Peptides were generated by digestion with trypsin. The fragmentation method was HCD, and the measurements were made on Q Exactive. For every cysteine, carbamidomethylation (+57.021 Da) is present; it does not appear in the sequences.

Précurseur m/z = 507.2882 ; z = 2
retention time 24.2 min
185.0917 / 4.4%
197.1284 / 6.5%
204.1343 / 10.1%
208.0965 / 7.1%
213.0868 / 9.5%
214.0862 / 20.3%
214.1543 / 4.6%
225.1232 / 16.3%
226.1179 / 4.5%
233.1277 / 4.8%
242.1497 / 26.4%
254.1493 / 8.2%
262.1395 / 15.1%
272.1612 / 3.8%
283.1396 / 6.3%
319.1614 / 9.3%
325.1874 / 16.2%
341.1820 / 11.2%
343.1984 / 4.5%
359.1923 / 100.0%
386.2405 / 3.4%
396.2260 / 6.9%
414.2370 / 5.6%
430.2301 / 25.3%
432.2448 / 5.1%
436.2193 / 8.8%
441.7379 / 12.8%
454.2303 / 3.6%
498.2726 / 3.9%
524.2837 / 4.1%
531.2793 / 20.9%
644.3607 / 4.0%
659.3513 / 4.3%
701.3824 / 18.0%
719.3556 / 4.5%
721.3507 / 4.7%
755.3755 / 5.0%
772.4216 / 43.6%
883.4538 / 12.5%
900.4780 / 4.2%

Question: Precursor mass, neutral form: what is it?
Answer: First m/z − 1.00728, then × 2: 1012.562 Da.

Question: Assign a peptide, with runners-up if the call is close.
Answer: IQAGLTAPDK (very strong)

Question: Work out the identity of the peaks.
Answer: 185.0917 = internal PD-CO | 213.0868 = internal PD | 214.1543 = a2+ | 225.1232 = b2-NH3+ | 242.1497 = b2+ | 254.1493 = internal GLT-H2O | 262.1395 = y2+ | 272.1612 = internal GLT | 341.1820 = y3-H2O+ | 343.1984 = internal AGLT | 359.1923 = y3+ | 430.2301 = y4+ | 441.7379 = y9-H2O++ | 531.2793 = y5+ | 644.3607 = y6+ | 701.3824 = y7+ | 772.4216 = y8+ | 883.4538 = y9-NH3+ | 900.4780 = y9+

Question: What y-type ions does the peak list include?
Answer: y2, y3, y4, y5, y6, y7, y8 and y9.